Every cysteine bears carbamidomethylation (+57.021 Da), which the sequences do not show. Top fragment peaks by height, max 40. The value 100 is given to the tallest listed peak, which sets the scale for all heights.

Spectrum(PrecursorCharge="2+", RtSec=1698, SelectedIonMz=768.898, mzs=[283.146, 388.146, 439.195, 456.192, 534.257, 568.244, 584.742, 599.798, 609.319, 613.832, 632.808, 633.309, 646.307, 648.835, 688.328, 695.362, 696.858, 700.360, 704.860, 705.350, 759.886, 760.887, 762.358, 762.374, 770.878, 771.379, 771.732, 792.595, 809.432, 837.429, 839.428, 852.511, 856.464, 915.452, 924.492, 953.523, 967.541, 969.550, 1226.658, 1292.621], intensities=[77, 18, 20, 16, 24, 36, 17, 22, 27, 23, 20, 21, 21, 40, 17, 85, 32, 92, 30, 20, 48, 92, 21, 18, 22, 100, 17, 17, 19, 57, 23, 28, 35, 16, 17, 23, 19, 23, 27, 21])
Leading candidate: FYQELRPNENVK
Confidence in the match: almost certain
Alternative assignments: none in contention
Explained intensity: 47%; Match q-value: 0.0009; Precursor neutral mass: 1535.781 Da; Stretches of unproven order: P7-N10, V11-K12
Ion assignments:
a2	283.146
b3	439.195
YQEL internal	534.257
b4	568.244
y10++	613.832
b10++	646.307
y11++	695.362
y6	700.360
precursor-H2O++	759.886
a6	809.432
b6	837.429
y7-NH3	839.428
y7	856.464
y8	969.550
y10	1226.658

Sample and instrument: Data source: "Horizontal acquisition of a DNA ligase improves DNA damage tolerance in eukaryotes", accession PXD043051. Sample origin: Adineta vaga. Recorded for this sample: material: whole animal soluble protein extract. Digestion: trypsin. Data acquired on timsTOF Pro.